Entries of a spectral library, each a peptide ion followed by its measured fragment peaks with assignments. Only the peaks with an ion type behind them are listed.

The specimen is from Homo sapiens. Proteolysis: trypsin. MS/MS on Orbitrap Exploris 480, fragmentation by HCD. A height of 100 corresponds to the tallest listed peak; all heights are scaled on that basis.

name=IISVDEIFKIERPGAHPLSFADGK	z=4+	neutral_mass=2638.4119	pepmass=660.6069
110.0712,18 Imm-H
120.0802,40 Imm-F
129.1015,77 y1-H2O
130.0856,16 y1-NH3
147.1122,24 y1
173.1280,13 int IS-CO
187.1077,19 y2-NH3
199.1796,100 a2
201.1232,19 int IS
204.1332,54 y2
215.1395,27 int EI-CO
227.1751,22 b2
243.1334,14 int EI
245.0763,18 int DE
276.1676,15 int FK
302.1343,14 y3-NH3
319.1613,11 y3
358.1604,7 int DEI
390.1975,9 y4
431.1760,19 int SVDE
624.2953,14 y6
741.3752,17 y14^2
743.0519,17 y20^3
797.9145,16 y15^2
805.0909,40 y22^3
834.4307,23 y8
861.9601,22 y16^2
935.4890,33 y17^2
992.0409,10 y18^2
1105.5747,8 y20-NH3^2
1114.0809,15 y20^2
Certainty: 99%